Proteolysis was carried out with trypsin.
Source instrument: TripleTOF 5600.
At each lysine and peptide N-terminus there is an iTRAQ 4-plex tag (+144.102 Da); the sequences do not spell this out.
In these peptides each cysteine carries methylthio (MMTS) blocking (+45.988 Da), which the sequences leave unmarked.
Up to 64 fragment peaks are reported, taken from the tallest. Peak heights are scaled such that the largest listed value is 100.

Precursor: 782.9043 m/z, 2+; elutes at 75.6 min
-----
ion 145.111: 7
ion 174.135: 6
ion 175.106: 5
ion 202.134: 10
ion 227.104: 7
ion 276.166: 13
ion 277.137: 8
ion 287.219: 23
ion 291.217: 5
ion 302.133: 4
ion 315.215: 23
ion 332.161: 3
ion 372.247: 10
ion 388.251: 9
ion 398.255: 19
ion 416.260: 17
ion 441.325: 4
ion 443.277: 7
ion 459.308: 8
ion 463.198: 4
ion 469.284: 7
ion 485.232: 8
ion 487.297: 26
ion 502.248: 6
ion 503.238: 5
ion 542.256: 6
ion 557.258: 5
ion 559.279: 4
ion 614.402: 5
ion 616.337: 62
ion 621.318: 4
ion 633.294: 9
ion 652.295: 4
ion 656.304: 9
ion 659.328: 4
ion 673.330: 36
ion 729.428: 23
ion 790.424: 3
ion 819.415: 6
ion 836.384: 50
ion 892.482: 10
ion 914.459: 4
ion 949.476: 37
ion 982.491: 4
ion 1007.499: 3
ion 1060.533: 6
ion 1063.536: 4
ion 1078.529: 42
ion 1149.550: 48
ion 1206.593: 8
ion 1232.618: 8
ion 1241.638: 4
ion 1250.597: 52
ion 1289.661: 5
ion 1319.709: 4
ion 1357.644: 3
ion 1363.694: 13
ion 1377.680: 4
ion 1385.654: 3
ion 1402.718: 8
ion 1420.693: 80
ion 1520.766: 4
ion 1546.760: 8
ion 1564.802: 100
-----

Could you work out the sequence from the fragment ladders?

Charge 2+ and m/z 782.9043 put the neutral mass of the precursor at 1563.794 Da.

y ladder, starting at 19.018 for water plus a proton, read from the C-terminus:
y2 276.166: +257.148 = a mass that would fit R + T
y ion 559.279: +283.113 = a mass that would fit P + W
y ion 673.330: +114.051 = perhaps N, or G + G
y ion 836.384: +163.054 = Y
y ion 949.476: +113.092 = L/I
y ion 1078.529: +129.053 = E
y ion 1149.550: +71.021 = A
y ion 1250.597: +101.047 = T
y ion 1363.694: +113.097 = L/I
Going from the last y ion to the whole peptide (MH+): 201.11 = G with the terminal +144.10

b-ion ladder, read starting at the N-terminus, from a single proton (1.007):
b1 202.134: +201.127 = G with the terminal +144.10
b2 315.215: +113.081 = L/I
b3 416.260: +101.045 = T
b4 487.297: +71.037 = A
b5 616.337: +129.040 = E
b6 729.428: +113.091 = L/I
b7 892.482: +163.054 = Y
b ion 1063.536: +171.054 = a mass that would fit G + N

Joining the ladders at b 1063.536 and y 559.279: 57.01 = G
Joining the ladders at b 1063.536 and y 276.166: 226.11 = a mass that would fit E + P

Combined: GLTAELY[114.051]G[226.11][257.148]. These steps give only the mass of each gap. L = Leu or Ile.

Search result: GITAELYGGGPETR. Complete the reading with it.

114.051: GG, 114.043 by calculation
226.11: PE, 226.095 by calculation
257.148: TR, 257.149 by calculation
Total: 1563.801 Da calculated, 1563.794 Da from the precursor.

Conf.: high, 99%
Peak assignments: 145.111 [tag ion], 174.135 [a(1)], 202.134 [b(1)], 227.104 [int(PE)], 276.166 [y(2)], 287.219 [a(2)], 302.133 [int(TAE)], 315.215 [b(2)], 398.255 [b(3)-H2O], 416.260 [b(3)], 469.284 [b(4)-H2O], 485.232 [y(4)-NH3], 487.297 [b(4)], 542.256 [y(5)-NH3], 559.279 [y(5)], 616.337 [b(5)], 656.304 [y(7)-NH3], 673.330 [y(7)], 729.428 [b(6)], 836.384 [y(8)], 892.482 [b(7)], 949.476 [y(9)], 1063.536 [b(10)], 1078.529 [y(10)], 1149.550 [y(11)], 1250.597 [y(12)], 1289.661 [b(12)], 1363.694 [y(13)], 1564.802 [precursor]